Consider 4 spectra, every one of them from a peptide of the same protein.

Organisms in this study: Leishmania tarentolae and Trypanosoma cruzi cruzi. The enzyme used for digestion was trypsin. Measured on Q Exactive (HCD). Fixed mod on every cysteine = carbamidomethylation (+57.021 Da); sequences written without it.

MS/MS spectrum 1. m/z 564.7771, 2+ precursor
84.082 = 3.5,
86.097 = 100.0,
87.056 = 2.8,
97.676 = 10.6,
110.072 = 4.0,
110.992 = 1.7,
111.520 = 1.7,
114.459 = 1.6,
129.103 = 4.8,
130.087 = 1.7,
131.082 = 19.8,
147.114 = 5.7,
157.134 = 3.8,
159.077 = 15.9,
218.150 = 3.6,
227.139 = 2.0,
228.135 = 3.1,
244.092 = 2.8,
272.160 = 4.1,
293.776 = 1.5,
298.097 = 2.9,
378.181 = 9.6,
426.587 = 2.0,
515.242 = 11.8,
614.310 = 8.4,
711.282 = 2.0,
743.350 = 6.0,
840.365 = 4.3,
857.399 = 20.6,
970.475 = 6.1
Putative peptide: SAINEVHCAK [very high, 99%]
Annotation:
ion	m/z
immonium L/I	86.097
y7	857.399
a2	131.082
b2	159.077
b5	515.242
y3	378.181
b6	614.310
y8	970.475
y6	743.350
y1	147.114
y1-H2O	129.103
y7-NH3	840.365
b3	272.160
immonium H	110.072
y2	218.150
immonium K-NH3	84.082
int(IN)	228.135
int(HC)	298.097
int(NE)	244.092
immonium N	87.056
y1-NH3	130.087

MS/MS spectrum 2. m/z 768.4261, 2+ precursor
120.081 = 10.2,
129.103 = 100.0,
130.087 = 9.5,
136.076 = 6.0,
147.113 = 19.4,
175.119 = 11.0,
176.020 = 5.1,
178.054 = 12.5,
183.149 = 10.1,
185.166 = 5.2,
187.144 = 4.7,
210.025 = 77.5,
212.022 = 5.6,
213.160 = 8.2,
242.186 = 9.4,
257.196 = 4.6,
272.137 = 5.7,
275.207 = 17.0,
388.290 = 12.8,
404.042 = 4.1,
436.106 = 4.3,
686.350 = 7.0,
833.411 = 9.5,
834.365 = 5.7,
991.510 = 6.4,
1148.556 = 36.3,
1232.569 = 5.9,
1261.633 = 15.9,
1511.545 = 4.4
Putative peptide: RDTAIEFLSDLKK [very high, 99%]
Annotation:
ion	m/z
y1-H2O	129.103
b10	1148.556
y1	147.113
y2	275.207
b11	1261.633
y3	388.290
immonium F	120.081
b7	833.411
y1-NH3	130.087
b6	686.350
b2	272.137
y2-H2O	257.196

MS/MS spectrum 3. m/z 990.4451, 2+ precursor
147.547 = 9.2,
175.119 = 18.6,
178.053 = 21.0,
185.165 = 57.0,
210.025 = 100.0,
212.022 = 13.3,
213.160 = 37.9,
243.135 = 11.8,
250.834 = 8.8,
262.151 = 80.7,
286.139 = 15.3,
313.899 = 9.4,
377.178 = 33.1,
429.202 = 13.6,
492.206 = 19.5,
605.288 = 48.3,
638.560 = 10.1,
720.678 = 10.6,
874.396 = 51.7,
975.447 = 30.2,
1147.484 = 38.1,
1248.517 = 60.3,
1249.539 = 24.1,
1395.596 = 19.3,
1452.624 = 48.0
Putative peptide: VLEDAGFTGDTPGDLDDSR [very high, 99%]
Annotation:
ion	m/z
y2	262.151
a2	185.165
y8	874.396
y5	605.288
y14	1452.624
y11	1147.484
b2	213.160
y3	377.178
y4	492.206
y13	1395.596
y1	175.119
int(GDL)	286.139
int(LE)	243.135

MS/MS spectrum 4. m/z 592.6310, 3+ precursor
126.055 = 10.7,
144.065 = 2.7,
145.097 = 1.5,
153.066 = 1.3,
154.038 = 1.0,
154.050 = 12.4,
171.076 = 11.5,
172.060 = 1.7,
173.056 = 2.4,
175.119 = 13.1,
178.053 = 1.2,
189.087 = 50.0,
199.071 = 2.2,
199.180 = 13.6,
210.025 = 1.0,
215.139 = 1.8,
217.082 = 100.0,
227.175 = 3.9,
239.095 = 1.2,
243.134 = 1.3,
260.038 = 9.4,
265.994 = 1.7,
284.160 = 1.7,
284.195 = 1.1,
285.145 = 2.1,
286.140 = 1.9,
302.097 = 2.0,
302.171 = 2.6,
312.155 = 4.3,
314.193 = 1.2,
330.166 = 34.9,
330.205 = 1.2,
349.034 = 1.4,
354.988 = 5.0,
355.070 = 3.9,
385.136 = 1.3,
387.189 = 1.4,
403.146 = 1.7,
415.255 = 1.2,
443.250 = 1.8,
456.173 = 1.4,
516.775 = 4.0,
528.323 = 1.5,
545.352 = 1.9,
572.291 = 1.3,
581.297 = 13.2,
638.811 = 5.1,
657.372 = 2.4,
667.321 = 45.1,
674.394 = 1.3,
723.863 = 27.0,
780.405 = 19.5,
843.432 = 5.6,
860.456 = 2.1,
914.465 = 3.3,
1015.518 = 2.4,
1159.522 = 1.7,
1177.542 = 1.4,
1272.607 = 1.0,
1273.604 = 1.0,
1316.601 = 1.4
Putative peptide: SELLGDETAGEETIRR [very high, 99%]
Annotation:
ion	m/z
b2	217.082
a2	189.087
y12^2	667.321
b3	330.166
y13^2	723.863
y14^2	780.405
int(LL-CO)	199.180
y10^2	581.297
y1	175.119
y7-NH3	843.432
y11^2	638.811
b3-H2O	312.155
y9^2	516.775
int(LL)	227.175
y8-NH3	914.465
a3	302.171
int(GD)	173.056
y9-NH3	1015.518
y5-NH3	657.372
b2-H2O	199.071
y7	860.456
int(GDE)	302.097
int(LGD)	286.140
y4	545.352
int(TI)	215.139
b4	443.250
int(GDET)	403.146
y4-NH3	528.323
y12-NH3	1316.601
int(EL)	243.134
y10-H2O^2	572.291
y5	674.394
y2-NH3	314.193
a4	415.255
int(LLG)	284.195

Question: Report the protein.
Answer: Uncharacterized protein (LtaPh_3665300, A0A640L1S8, Leishmania tarentolae).

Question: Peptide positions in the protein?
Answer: RDTAIEFLSDLKK (46-58), SAINEVHCAK (75-84), VLEDAGFTGDTPGDLDDSR (85-103), SELLGDETAGEETIRR (136-151).

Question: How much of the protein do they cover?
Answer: Coverage = 58/190 residues = 31%.